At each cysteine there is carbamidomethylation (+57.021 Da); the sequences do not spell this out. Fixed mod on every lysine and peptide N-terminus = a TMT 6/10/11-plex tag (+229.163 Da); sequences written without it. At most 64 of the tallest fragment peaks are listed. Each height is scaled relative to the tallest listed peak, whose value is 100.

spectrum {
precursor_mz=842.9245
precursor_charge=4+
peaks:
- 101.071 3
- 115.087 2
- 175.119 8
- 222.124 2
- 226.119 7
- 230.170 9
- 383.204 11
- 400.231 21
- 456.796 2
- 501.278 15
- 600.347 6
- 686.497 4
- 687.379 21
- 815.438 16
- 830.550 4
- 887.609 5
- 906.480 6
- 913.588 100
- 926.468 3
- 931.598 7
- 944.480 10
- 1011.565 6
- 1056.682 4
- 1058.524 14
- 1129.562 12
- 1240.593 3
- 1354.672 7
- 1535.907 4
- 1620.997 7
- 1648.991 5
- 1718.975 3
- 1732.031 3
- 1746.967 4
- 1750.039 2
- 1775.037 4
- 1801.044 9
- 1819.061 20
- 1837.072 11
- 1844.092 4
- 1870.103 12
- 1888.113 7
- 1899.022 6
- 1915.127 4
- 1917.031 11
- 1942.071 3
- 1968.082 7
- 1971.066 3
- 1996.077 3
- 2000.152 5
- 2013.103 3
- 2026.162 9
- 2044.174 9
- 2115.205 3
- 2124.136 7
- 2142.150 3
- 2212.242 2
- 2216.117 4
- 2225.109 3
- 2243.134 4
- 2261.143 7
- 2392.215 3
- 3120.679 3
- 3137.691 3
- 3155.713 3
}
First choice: VKSGT(ph)PPRQGSITS(ph)PQANEQSVTPQR
Assignment confidence: 60%
Runners-up: VKSGTPPRQGS(ph)ITS(ph)PQANEQSVTPQR [35%]
Localization is not certain.
Protein match: Serine/arginine repetitive matrix protein 2 (SRRM2, Q9UQ35)
Organism: Homo sapiens
Peaks accounted for (top candidate):
ion	m/z
imm Q	101.071
y1	175.119
PQ internal	226.119
cleaved tag	230.170
y3-NH3	383.204
y3	400.231
y4	501.278
y5	600.347
b2	686.497
y6	687.379
y7	815.438
b4	830.550
b5-H3PO4	913.588
y8-H2O	926.468
y8	944.480
b5	1011.565
y9	1058.524
y10	1129.562
y11-NH3	1240.593
y12	1354.672
b11-H3PO4	1535.907
b12-H3PO4	1648.991
a12	1718.975
b12	1746.967
b13-H3PO4	1750.039
b14-H3PO4	1917.031
b16-H3PO4	2142.150

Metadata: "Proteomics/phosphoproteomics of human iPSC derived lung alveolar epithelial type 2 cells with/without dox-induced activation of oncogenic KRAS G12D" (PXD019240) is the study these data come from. Origin (species): Homo sapiens. Conditions of this sample: strain: iPSC line with NKX2-1 GFP and SFTPC tdTomato reporters; material: iPSC-derived alveolar epithelial type 2 cells; genotype: doxycycline-inducible KRAS G12D in AAVS1; extract: phosphopeptide enrichment; tmt mix: doxycycline vs vehicle. Proteins were digested with trypsin. Which instrument? Q Exactive HF-X. These are deconvoluted peaks, so an ion of higher charge, the precursor included, can appear at its 1+ m/z.